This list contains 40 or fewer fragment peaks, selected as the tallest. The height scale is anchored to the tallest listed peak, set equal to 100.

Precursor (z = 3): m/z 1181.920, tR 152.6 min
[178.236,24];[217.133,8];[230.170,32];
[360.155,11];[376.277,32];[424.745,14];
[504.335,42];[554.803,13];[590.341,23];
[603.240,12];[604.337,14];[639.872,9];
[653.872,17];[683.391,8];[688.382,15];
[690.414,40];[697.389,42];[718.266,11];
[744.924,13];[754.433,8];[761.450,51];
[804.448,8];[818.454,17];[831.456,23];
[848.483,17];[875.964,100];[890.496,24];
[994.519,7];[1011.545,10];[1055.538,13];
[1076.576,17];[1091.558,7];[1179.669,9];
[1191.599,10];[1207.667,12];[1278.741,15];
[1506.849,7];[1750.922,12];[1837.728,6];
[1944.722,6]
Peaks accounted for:
- y1 +K[+229.1629], 376.277
- y2 +Q, 504.335
- y3 +W, 690.414
- y4 +A, 761.450
- y5 +E, 890.496
- y6 +W, 1076.576
- y7 +D, 1191.599
- b5, 848.483
- b5²⁺, 424.745
- b6 +Y, 1011.545
- b7²⁺ +P, 554.803
- b8 +V, 1207.667
- b8²⁺, 604.337
- b9²⁺ +V, 653.872
- b10²⁺ +S, 697.389
- b11 +I, 1506.849
- b12²⁺ +E, 818.454
- b13 +D, 1750.922
- b13²⁺, 875.964
- b16²⁺ +PFD, 1055.538
- b5-NH3, 831.456
- b6-NH3, 994.519
- b10-H2O²⁺, 688.382
- b11-H2O²⁺, 744.924
- a8, 1179.669
- internal DPF, 360.155
- internal PFDQD, 603.240
- internal PFDQDD, 718.266
- whole tag, 230.170
Proposed peptide: [+229.1629]-SFIRDYPVVSIEDPFDQDDWEAWQK[+229.1629] [very high, 99%]
Calculated mass: 3542.7400 Da
Cleavages seen: 17 of 24
From protein: phosphopyruvate hydratase (ENO1, A0ABI8AHC4)
Protein positions: 282-306
Taxon: Felis catus
Observed mass: 3542.738 Da
Order not shown by the fragments: S1-D5, P14-D16, Q17-D18

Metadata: The analysed material came from Felis catus. The sample: material: kidney medulla. Enzymatic digestion was performed using trypsin. These spectra were measured on Orbitrap Fusion Lumos.